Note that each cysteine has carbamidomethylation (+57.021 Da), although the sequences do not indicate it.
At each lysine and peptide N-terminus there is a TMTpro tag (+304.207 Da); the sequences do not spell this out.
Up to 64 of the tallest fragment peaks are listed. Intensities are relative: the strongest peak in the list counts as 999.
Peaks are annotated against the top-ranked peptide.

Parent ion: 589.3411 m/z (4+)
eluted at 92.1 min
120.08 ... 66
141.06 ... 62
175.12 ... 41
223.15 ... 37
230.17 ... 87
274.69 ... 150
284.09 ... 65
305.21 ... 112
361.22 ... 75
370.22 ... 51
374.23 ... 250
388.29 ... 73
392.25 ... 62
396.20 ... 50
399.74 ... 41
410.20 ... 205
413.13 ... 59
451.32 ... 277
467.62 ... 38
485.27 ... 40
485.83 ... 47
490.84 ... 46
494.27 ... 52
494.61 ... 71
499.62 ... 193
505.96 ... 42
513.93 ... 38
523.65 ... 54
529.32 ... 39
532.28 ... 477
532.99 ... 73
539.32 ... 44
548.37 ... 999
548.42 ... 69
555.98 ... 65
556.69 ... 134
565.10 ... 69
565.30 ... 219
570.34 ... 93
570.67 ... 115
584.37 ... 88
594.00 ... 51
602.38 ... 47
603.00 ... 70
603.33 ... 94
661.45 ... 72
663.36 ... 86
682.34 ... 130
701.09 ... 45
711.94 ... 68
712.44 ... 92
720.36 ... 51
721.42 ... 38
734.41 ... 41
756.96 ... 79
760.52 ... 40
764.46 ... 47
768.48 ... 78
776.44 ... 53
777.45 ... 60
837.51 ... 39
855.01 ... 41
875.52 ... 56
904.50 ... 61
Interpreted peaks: y1 +K = 451.32; y2 +P = 548.37; y2++ = 274.69; y3 +L = 661.45; y4 +V = 760.52; y7++ +KDD = 711.94; y8++ +I = 768.48; b3 +S[+79.9663]PL = 682.34; b4++ +H = 410.20; b8+++ = 532.28; b9+++ +V = 565.30; b10+++ +L = 603.00; b3-H3PO4 = 584.37; b4-H3PO4 = 721.42; b4-H3PO4++ = 361.22; b10-H3PO4++ = 855.01; internal KDD = 663.36; internal IKDD = 776.44; tag ion = 305.21; b10+++ 13C = 603.33; y7++ 13C = 712.44
Proposed sequence: S[+79.9663]PLHIKDDVLPK (high)
Mods: phosphorylation on S1
Molecular formula: C86[13C]21H180N19[15N]6O30P
Intensity explained: 55%
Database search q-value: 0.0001
Source protein: Telomere-associated protein RIF1 (RIF1, Q5UIP0)
Organism: Homo sapiens
Neutral mass: 2353.335 Da
Order not shown by the fragments: S1-L3, K6-D8

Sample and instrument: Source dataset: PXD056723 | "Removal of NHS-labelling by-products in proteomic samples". The study's record names Homo sapiens and Bos taurus. The sample: strain: Expi293; material: cell line tryptic peptides; treatment: pooled quench conditions; extract: phosphopeptide enriched (Zr IMAC); pooled channels: Tris, hydroxylamine, methylamine quench. Digested with trypsin. Mass spectrometer: Orbitrap Ascend. Fragmentation method: HCD.